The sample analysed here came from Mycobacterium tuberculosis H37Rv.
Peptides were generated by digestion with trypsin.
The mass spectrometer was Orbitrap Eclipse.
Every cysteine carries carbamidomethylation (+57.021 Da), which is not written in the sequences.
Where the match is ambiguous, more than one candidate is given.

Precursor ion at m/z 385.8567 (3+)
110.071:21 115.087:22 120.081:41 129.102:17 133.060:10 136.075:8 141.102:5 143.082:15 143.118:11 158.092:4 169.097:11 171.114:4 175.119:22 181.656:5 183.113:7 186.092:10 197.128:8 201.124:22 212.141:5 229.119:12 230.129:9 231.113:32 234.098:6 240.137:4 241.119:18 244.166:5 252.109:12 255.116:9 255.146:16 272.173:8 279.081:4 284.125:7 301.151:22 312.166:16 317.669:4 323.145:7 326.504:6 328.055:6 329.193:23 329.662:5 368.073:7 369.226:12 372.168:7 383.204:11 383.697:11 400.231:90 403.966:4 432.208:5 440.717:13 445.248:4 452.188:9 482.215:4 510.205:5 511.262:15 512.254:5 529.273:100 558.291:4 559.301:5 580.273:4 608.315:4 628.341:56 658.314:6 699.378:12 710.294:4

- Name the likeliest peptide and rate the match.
  QFGGHAEKPAN, probability 99%

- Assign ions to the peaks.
  110.071 → imm. H
120.081 → imm. F
133.060 → y1+
255.116 → b5-H2O++
284.125 → y3-NH3+
301.151 → y3+
372.168 → b4-H2O+
383.697 → y7++
432.208 → y9-NH3++
440.717 → y9++
510.205 → b5-NH3+
512.254 → b10++
558.291 → y5+
710.294 → b7-NH3+
Probably mixed in: AAVEAGPR (2+), giving b2+ 143.082, y1+ 175.119, y2+ 272.173, y3+ 329.193, y4+ 400.231, y5+ 529.273, y6+ 628.341, y7+ 699.378